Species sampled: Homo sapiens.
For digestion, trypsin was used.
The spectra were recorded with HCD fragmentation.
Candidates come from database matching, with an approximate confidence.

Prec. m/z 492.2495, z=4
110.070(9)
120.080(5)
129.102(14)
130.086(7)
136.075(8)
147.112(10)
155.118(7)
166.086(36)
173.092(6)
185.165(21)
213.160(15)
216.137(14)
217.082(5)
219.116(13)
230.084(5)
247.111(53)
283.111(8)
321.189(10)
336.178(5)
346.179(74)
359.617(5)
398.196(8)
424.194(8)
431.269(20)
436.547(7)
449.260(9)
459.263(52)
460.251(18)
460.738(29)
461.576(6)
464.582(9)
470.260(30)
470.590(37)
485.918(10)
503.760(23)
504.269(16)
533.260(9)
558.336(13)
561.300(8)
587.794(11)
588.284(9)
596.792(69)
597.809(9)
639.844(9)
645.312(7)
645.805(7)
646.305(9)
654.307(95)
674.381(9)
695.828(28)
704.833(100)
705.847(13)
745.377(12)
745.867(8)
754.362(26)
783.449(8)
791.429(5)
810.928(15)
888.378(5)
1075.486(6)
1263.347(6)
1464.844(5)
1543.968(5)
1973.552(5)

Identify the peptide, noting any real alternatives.
* VM(+15.99)VIVTDGESHDNHRLK (confidence 0.99)

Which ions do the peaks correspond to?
{"147.11": "y1", "460.25": "y7^2", "503.76": "y8^2", "336.18": "y8^3", "596.79": "y10^2", "398.20": "y10^3", "654.31": "y11^2", "436.55": "y11^3", "704.83": "y12^2", "754.36": "y13^2", "247.11": "b2", "346.18": "b3", "459.26": "b4", "558.34": "b5", "129.10": "y1-H2O", "130.09": "y1-NH3", "587.79": "y10-H2O^2", "588.28": "y10-NH3^2", "645.31": "y11-H2O^2", "645.81": "y11-NH3^2", "695.83": "y12-H2O^2", "745.87": "y13-NH3^2", "219.12": "a2", "431.27": "a4", "185.17": "internal-VI-CO", "213.16": "internal-VI", "217.08": "internal-TD", "110.07": "imm. H", "646.31": "y11-NH3^2 iso1"}

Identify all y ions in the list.
y1, y7, y8, y10, y11, y12 and y13.

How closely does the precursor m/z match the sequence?
Computed m/z 492.2507, giving -2.5 ppm error.

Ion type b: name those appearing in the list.
b2, b3, b4 and b5.